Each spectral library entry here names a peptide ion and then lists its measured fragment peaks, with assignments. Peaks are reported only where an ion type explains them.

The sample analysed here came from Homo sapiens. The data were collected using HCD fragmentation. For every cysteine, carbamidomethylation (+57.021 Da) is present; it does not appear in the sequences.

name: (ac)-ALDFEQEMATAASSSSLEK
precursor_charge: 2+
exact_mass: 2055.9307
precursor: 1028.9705
moz: [101.07,120.08,129.10,130.09,147.11,227.14,229.12,235.11,240.10,258.11,258.14,263.10,276.15,277.12,342.16,376.19,392.15,461.24,476.27,489.24,505.23,534.22,563.30,618.27,650.33,737.37,746.34,808.40,875.37,879.45,980.49,1051.51,1182.55,1311.59,1439.64]
rel_int: [8,53,10,9,11,32,52,19,8,25,17,20,10,30,100,6,7,10,19,42,6,6,10,19,16,36,6,40,61,31,34,28,28,18,6]
ion: ["Imm-Q","Imm-F","y1-H2O","y1-NH3","y1","b2","int(LD)","int(DF-CO)","int(EQ-H2O)","int(EQ)","y2-H2O","int(DF)","y2","int(FE)","b3","int(LDF)","int(DFE)","a4","y4","b4","int(LDFE)","int(FEQE)","y5","b5","y6","y7","b6","y8","b7","y9","y10","y11","y12","y13","y14"]
Match probability: 99%

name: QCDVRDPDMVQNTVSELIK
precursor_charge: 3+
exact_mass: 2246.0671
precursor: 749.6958
moz: [101.07,102.06,104.05,129.10,130.09,147.11,173.13,201.12,213.09,216.10,228.13,260.20,330.17,373.28,484.21,484.70,485.19,493.70,507.29,550.21,559.23,589.36,663.79,688.43,743.69,789.48,886.50,903.52,928.91,929.39,969.37,986.40,1014.55,1031.58,1100.41,1117.44,1188.52,1199.49,1216.51]
rel_int: [65,16,57,82,47,83,30,28,20,14,20,33,23,20,17,52,30,23,16,24,14,52,16,32,43,28,19,66,18,21,100,45,45,37,69,42,14,35,30]
ion: ["a1","Imm-E","Imm-M","y1-H2O","y1-NH3","y1","int(TV-CO)","int(TV)","int(DP)","int(NT)","int(VQ)","y2","int(SEL)","y3","int(RDPD)","b8-H2O++","b8-NH3++","b8++","y9-H2O++","b9-H2O++","b9++","y5","b11-H2O++","y6","precursor-H2O+++","y7","y8-NH3","y8","b16-H2O++","b16-NH3++","b8-NH3","b8","y9-NH3","y9","b9-NH3","b9","a10","b10-NH3","b10"]
Match probability: 99%

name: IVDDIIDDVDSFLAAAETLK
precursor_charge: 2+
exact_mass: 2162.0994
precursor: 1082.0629
moz: [120.08,129.10,130.09,147.11,185.16,213.16,327.20,330.13,344.15,361.24,415.22,443.21,457.23,490.29,528.30,556.30,561.32,632.36,703.40,816.47,1165.62,1494.75,1607.81,1608.81]
rel_int: [31,37,15,26,59,51,52,44,59,10,13,100,45,16,39,28,17,29,34,14,34,58,37,43]
ion: ["Imm-F","y1-H2O","y1-NH3","y1","a2","b2","int(LAAA)","int(VDD)","int(DDI)","y3","a4","b4","int(DDII)","y4","a5","b5","y5","y6","y7","y8","y11","y14","y15","y15 13C"]
Match probability: 90%

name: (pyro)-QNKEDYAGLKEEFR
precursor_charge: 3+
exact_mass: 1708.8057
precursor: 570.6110
moz: [120.08,136.08,171.11,175.12,226.08,226.12,322.19,336.17,337.15,354.18,354.69,439.74,451.23,465.21,475.26,483.22,556.79,564.93,565.27,580.28,598.25,614.31,669.82,678.83,694.82,708.37,761.31,821.45,832.34,871.36,872.36,878.47,889.37,974.47,985.43,1002.45]
rel_int: [4,11,3,15,3,14,100,7,17,6,3,3,22,9,3,15,16,3,6,77,34,10,2,14,3,40,15,9,3,3,4,21,10,2,6,8]
ion: ["Imm-F","Imm-Y","int(GL)","y1","b2","y3++","y2","b3-H2O","b3-NH3","b3","y5++","y7++","y3","b4-H2O","y8++","b4","y9++","precursor-NH3+++","precursor-NH3+++ 13C","y4","b5","y10++","y11-H2O++","y11++","b12++","y5","b6","y6","b7","b8-H2O","b8-H2O 13C","y7","b8","a9","b9-NH3","b9"]
Match probability: 99%